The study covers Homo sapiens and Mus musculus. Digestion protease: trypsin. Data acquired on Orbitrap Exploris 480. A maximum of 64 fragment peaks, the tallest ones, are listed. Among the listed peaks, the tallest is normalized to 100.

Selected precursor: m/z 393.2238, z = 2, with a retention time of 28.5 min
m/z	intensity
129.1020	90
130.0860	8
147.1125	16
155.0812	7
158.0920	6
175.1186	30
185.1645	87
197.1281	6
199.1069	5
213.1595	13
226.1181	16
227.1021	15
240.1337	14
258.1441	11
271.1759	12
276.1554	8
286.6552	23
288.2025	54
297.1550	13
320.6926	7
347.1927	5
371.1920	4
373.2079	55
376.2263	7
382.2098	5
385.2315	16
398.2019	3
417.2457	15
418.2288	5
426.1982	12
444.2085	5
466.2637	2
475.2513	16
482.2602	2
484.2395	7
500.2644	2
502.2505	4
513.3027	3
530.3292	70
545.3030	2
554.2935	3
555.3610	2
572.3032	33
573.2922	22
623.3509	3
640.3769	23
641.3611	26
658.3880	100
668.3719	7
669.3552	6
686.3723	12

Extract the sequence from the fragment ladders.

The 2+ precursor ion, m/z 393.2238, has neutral mass 784.433 Da.

The y-ion series, read from the C-terminus, with a start of 19.018 (water plus a proton):
y1 147.1125: +128.0947 = K
y2 276.1554: +129.0429 = E
y3 373.2079: +97.0525 = P
y4 502.2505: +129.0426 = E
y5 573.2922: +71.0417 = A
y6 686.3723: +113.0801 = L/I
From the last y ion to the whole peptide (MH+): 99.07 = V

This spectrum was matched to VLAEPEK, which has a computed mass of 784.433 Da. Note that the steps do not separate L from I.

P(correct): 99%
Peak identities:
- 147.1125: y1+ +K
- 276.1554: y2+ +E
- 373.2079: y3+ +P
- 502.2505: y4+ +E
- 573.2922: y5+ +A
- 686.3723: y6+ +L
- 213.1595: b2+ +VL
- 129.1020: y1-H2O+
- 130.0860: y1-NH3+
- 258.1441: y2-H2O+
- 484.2395: y4-H2O+
- 185.1645: a2+